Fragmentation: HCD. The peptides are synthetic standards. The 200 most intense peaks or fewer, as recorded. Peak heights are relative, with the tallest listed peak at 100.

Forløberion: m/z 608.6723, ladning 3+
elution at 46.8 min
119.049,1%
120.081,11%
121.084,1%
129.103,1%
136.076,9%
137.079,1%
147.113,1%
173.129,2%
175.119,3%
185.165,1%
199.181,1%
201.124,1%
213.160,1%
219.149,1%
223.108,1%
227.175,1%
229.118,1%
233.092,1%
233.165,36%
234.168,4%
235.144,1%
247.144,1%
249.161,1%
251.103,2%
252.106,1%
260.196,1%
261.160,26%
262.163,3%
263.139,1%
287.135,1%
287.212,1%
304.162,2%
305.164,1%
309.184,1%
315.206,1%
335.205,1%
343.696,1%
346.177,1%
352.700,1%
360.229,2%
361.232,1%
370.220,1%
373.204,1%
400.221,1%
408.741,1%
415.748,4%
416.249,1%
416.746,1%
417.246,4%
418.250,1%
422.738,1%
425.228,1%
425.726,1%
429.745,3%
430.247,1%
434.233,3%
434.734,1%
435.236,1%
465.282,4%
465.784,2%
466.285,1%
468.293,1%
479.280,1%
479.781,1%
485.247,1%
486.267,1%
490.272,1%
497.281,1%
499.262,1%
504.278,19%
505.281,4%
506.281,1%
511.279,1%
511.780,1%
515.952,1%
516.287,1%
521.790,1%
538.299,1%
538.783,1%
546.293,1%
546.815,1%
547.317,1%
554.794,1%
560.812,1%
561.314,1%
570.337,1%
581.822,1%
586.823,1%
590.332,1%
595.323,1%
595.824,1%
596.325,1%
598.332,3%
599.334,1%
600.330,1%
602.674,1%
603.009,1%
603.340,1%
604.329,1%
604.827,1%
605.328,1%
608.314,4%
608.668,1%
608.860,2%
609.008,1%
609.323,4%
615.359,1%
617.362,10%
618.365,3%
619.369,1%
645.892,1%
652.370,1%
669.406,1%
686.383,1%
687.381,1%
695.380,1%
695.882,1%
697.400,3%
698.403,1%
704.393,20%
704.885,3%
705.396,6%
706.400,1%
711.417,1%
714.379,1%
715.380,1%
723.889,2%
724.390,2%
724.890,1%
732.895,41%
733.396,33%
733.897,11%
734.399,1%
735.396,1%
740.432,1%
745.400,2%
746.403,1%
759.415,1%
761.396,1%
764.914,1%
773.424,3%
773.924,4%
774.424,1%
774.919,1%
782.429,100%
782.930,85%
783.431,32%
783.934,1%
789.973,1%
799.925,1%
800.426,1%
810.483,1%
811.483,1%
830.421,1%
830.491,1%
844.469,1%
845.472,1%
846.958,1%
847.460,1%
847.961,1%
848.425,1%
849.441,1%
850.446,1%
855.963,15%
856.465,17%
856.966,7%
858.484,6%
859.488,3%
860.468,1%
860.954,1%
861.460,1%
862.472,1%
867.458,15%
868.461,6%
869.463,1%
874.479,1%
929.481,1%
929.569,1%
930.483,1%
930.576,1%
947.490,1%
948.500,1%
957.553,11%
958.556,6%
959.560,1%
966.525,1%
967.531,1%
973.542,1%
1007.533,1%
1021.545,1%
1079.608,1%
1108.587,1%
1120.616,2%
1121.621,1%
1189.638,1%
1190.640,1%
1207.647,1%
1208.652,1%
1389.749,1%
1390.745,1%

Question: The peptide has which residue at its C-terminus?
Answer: Arginine, i.e. R.

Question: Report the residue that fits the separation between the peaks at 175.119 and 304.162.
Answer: The residue mass of glutamate (E) is 129.043, which matches the gap of 129.043.

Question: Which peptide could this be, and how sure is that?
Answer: LFVGGRDLVYSLSLER (0.99)

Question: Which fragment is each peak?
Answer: 120.08: F immonium | 121.08: F immonium M+1 | 136.08: Y immonium | 137.08: Y immonium M+1 | 173.13: int SL-CO | 175.12: y1 | 185.17: int LV-CO | 201.12: int SL | 213.16: int LV | 219.15: int FV-CO | 223.11: int YS-CO | 229.12: int DL | 233.09: int YS-H2O | 233.17: a2 | 234.17: a2 M+1 | 235.14: int VY-CO | 247.14: int FV | 251.10: int YS | 252.11: int YS M+1 | 261.16: b2 | 262.16: b2 M+1 | 263.14: int VY | 287.14: y2-NH3 | 304.16: y2 | 305.16: y2 M+1 | 309.18: y5^2 | 343.70: y6-H2O^2 | 352.70: y6^2 | 360.23: b3 | 361.23: b3 M+1 | 370.22: int VGGR | 373.20: b7^2 | 400.22: y3-NH3 | 417.25: b4 | 418.25: b4 M+1 | 425.23: y7-H2O^2 | 425.73: y7-H2O^2 M+1 | 429.75: b8^2 | 430.25: b8^2 M+1 | 434.23: y7^2 | 434.73: y7^2 M+1 | 435.24: y7^2 M+2 | 479.28: b9^2 | 479.78: b9^2 M+1 | 486.27: y4-H2O | 504.28: y4 | 505.28: y4 M+1 | 506.28: y4 M+2 | 560.81: b10^2 | 561.31: b10^2 M+1 | 595.32: b11-H2O^2 | 595.82: b11-H2O^2 M+1 | 596.33: b11-H2O^2 M+2 | 600.33: y5-NH3 | 602.67: precursor-H2O^3 | 603.01: precursor-H2O^3 M+1 | 603.34: precursor-H2O^3 M+2 | 604.33: b11^2 | 604.83: b11^2 M+1 | 605.33: b11^2 M+2 | 617.36: y5 | 618.37: y5 M+1 | 619.37: y5 M+2 | 686.38: y6-H2O | 687.38: y6-H2O M+1 | 695.38: b13-H2O^2 | 695.88: b13-H2O^2 M+1 | 704.39: y6 | 705.40: y6 M+1 | 706.40: y6 M+2 | 723.89: y13-H2O^2 | 724.39: y13-H2O^2 M+1 | 724.89: y13-H2O^2 M+2 | 732.90: y13^2 | 733.40: y13^2 M+1 | 733.90: y13^2 M+2 | 734.40: y13^2 M+3 | 745.40: b7 | 746.40: b7 M+1 | 773.42: y14-H2O^2 | 773.92: y14-H2O^2 M+1 | 774.42: y14-H2O^2 M+2 | 774.92: y14-H2O^2 M+3 | 782.43: y14^2 | 782.93: y14^2 M+1 | 783.43: y14^2 M+2 | 783.93: y14^2 M+3 | 830.49: a8 | 846.96: y15-H2O^2 | 847.46: y15-H2O^2 M+1 | 847.96: y15-H2O^2 M+2 | 849.44: y7-H2O | 850.45: y7-H2O M+1 | 855.96: y15^2 | 856.47: y15^2 M+1 | 856.97: y15^2 M+2 | 858.48: b8 | 859.49: b8 M+1 | 867.46: y7 | 868.46: y7 M+1 | 869.46: y7 M+2 | 957.55: b9 | 958.56: b9 M+1 | 959.56: b9 M+2 | 966.53: y8 | 967.53: y8 M+1 | 1079.61: y9 | 1120.62: b10 | 1121.62: b10 M+1 | 1189.64: b11-H2O | 1190.64: b11-H2O M+1 | 1207.65: b11 | 1208.65: b11 M+1 | 1389.75: b13-H2O | 1390.75: b13-H2O M+1

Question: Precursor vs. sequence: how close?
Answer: By calculation the m/z is 608.6720, which means an error of +0.5 ppm.